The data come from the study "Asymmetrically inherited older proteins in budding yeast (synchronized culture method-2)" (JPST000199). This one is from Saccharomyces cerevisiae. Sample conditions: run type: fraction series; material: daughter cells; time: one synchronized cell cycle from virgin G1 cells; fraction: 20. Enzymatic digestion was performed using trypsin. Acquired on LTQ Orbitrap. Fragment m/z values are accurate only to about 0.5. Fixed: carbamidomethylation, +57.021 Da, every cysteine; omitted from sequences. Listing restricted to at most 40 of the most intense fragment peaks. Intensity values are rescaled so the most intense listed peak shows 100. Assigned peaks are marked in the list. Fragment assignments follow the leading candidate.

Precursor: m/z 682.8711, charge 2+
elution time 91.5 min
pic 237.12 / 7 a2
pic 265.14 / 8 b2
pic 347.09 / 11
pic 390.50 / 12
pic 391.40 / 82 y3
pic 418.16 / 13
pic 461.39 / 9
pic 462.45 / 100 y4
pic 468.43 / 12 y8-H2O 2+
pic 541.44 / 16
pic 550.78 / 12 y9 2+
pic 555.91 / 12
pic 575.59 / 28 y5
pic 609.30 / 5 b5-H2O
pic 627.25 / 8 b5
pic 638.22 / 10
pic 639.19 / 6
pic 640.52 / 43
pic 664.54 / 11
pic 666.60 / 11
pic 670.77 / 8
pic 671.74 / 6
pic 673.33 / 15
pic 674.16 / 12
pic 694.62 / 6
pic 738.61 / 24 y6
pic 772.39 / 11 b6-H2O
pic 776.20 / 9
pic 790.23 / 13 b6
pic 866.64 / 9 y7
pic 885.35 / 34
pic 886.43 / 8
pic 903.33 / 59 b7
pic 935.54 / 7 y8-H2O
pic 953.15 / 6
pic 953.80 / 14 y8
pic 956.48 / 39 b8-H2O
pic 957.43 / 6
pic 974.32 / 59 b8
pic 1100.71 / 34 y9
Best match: TYFSQYIAPLR[Label:13C(6)] (confidence 99%)
PTMs: a heavy SILAC label on R11
Error: +3.3 ppm
Explained intensity: 67%
Organism: Saccharomyces cerevisiae
Observed mass: 1363.728 Da